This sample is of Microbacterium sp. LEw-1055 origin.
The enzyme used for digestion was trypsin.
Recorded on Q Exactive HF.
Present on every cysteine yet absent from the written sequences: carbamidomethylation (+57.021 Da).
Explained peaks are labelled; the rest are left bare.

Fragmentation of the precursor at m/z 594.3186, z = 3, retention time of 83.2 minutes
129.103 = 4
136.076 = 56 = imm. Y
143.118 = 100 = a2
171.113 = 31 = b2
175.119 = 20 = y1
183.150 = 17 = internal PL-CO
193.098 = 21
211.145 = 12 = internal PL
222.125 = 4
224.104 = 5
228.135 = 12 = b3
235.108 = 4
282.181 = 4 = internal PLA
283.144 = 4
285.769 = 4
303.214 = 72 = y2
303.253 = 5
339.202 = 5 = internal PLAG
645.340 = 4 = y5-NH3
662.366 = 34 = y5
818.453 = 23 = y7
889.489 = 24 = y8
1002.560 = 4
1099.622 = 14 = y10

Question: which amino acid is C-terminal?
The residue is arginine (R).

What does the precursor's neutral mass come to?
1779.934 Da, from (m/z − 1.00728) × 3.

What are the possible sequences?
#1 AVGYFGSPLAGVPFDKR, probability 0.99

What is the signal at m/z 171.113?
Ion b2 is the peak at m/z 171.113: the first 2 residues (AV), charge 1+.

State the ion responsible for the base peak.
m/z 143.118 is assigned as a2, that is, the first 2 residues (AV), charge 1+, minus CO.